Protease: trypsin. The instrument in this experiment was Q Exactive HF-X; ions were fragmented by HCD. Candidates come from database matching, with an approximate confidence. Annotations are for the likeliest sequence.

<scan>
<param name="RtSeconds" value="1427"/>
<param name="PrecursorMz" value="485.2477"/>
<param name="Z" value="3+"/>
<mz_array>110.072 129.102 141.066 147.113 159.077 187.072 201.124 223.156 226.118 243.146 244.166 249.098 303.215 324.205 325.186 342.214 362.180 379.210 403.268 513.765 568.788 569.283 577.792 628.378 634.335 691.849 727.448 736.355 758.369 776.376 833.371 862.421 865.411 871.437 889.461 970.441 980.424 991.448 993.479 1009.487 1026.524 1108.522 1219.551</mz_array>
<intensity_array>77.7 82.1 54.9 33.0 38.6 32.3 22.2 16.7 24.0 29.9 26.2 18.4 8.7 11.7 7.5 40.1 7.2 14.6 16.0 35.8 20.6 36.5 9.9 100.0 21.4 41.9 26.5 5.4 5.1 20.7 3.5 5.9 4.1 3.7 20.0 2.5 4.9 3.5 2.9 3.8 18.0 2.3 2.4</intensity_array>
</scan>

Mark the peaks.
imm H	110.072
y(1)-H2O	129.102
y(1)	147.113
a(2)	159.077
b(2)	187.072
internal-IQH	379.210
y(3)	403.268
y(8)++	513.765
y(9)-H2O++	568.788
y(9)-NH3++	569.283
y(9)++	577.792
y(10)++	634.335
y(11)++	691.849
y(6)-H2O	758.369
y(6)	776.376
y(7)	889.461
y(8)-NH3	1009.487
y(8)	1026.524

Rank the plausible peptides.
ADIQHLEEDKQK
Confidence in the match: very high, 99%

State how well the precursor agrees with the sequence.
A theoretical m/z of 485.2476 puts the error at +0.3 ppm.